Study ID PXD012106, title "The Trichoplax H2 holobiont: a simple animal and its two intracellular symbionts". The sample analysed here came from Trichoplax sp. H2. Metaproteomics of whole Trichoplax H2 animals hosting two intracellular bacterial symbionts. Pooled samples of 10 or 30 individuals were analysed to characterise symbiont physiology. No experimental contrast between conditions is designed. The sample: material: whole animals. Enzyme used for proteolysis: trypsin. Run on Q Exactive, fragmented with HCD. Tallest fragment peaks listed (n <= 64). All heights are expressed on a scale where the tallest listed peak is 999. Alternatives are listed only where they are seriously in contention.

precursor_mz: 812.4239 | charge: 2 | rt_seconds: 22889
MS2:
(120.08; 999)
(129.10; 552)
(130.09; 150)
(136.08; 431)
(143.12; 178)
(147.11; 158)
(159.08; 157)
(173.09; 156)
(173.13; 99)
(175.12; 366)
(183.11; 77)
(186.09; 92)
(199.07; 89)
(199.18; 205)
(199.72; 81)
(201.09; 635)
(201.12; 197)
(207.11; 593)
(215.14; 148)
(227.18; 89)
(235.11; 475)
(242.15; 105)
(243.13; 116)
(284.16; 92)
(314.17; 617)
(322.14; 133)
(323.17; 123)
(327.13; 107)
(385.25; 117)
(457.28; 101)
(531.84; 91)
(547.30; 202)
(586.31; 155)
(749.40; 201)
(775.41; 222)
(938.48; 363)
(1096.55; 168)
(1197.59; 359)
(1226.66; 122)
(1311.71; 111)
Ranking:
1. AELLTSAYIDMLQR, 0.99
Cleavages seen: 8 of 13
Observed mass: 1622.833 Da
Residues whose order the peaks leave open: A1-E2, S6-A7, I9-D10, M11-Q13
Assigned peaks:
136.08: immonium Y
173.09: a2
175.12: y1
201.09: b2
314.17: b3
322.14: int. SAY
547.30: y4
775.41: y6
938.48: y7
1096.55: y9
1197.59: y10